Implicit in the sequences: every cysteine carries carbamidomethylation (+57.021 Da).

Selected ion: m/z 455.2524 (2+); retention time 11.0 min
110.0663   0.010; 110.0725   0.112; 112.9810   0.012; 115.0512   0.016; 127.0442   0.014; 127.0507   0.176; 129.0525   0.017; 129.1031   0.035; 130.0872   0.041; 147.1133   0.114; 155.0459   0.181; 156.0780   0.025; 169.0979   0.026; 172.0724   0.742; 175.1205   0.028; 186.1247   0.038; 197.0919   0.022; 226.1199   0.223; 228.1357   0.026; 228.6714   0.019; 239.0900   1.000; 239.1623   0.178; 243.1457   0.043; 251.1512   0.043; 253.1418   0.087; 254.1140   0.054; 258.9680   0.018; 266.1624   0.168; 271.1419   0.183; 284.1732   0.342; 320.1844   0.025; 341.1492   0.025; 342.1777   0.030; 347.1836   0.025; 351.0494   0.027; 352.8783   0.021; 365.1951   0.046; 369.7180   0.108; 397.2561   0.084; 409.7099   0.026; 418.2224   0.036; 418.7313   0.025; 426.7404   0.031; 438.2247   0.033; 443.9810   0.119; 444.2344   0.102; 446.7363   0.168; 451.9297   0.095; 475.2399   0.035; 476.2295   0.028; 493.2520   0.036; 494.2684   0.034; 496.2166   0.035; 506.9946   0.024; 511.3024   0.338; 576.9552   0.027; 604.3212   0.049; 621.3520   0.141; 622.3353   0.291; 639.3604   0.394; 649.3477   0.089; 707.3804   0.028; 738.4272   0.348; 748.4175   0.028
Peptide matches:
#1 GNVQNIHK	90%
Mass error: +8.2 ppm; Matched intensity: 58%; From protein: snRNA-activating protein complex subunit 1 (SNAPC1, Q16533); Location: 326-333; Taxon: Homo sapiens; Precursor neutral mass: 908.490 Da
Annotation:
147.1133	y1
284.1732	y2
397.2561	y3
511.3024	y4
639.3604	y5
320.1844	y5^2
738.4272	y6
369.7180	y6^2
426.7404	y7^2
172.0724	b2
271.1419	b3
129.1031	y1-H2O
130.0872	y1-NH3
266.1624	y2-H2O
622.3353	y5-NH3
418.2224	y7-NH3^2
155.0459	b2-NH3
254.1140	b3-NH3
496.2166	b5-NH3
243.1457	a3
446.7363	precursor-NH3^2
228.1357	internal VQ
251.1512	internal IH
342.1777	internal NVQ
365.1951	internal NIH
493.2520	internal QNIH
110.0725	imm H

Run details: The sample is from Homo sapiens. The proteins were cleaved with trypsin. Dissociation method: HCD.